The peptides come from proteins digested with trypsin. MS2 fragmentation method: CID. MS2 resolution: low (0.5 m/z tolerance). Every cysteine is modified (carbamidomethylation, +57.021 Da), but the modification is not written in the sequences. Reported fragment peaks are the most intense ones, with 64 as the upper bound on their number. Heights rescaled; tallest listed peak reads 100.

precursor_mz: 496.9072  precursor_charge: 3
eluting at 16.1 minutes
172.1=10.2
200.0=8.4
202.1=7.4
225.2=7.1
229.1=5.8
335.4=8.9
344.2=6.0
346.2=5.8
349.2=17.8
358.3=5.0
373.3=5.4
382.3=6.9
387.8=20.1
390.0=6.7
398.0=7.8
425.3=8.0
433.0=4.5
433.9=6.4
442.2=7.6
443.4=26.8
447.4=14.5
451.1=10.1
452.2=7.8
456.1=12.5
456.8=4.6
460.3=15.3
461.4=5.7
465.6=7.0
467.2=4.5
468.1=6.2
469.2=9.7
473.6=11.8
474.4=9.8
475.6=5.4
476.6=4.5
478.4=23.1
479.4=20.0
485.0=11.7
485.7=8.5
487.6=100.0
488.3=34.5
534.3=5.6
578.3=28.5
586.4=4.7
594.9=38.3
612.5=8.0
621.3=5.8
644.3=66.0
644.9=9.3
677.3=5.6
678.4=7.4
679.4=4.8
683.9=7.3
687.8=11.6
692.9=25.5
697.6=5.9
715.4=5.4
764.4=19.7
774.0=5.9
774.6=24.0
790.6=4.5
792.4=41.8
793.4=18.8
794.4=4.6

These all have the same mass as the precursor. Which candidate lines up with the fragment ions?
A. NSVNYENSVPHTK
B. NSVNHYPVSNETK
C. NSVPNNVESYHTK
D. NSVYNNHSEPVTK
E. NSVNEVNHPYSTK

NSVNHYPVSNETK (B). How many b and y ions match? 7 for A, 13 for B, 8 for C, 7 for D and 8 for E.

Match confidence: 99%
Marked peaks: b2 (202.1), b6-H2O++ (349.2), b6++ (358.3), y7++ (387.8), b8-H2O++ (447.4), b8++ (456.1), y8++ (469.2), b5-H2O (534.3), y5 (578.3), y10++ (594.9), b11++ (621.3), y11++ (644.3), y6 (677.3), y12++ (687.8), b6 (715.4)